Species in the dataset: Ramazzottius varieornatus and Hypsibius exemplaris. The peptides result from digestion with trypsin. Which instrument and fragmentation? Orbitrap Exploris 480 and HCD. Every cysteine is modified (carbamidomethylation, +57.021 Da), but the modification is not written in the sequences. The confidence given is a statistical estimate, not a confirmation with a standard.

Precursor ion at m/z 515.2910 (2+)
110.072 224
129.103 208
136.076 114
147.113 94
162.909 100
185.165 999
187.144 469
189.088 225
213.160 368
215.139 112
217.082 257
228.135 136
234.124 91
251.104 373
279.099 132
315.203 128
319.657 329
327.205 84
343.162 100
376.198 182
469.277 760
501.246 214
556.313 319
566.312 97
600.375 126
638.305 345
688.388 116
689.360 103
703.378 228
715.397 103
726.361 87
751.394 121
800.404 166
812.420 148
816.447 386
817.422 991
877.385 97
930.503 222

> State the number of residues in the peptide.
10 amino acid residues.

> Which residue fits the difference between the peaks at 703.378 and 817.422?
The two peaks differ by 114.044; this matches asparagine (N), residue mass 114.043.

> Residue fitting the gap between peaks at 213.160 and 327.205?
The gap equals 114.045 and corresponds to asparagine (N), which has a residue mass of 114.043.

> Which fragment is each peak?
y1 +K	147.113
y3 +PA	315.203
y5 +PG	469.277
y6 +S	556.313
y7 +F	703.378
y8 +N	817.422
y9 +L	930.503
b2 +VL	213.160
b3 +N	327.205
b8	812.420
y1-H2O	129.103
y8-NH3	800.404
a2	185.165
int. LN	228.135

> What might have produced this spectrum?
VLNFSPGPAK
Probability: 0.99
Close rivals: -

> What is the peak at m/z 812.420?
What appears at m/z 812.420 is b8, namely the first 8 residues (VLNFSPGP), charge 1+.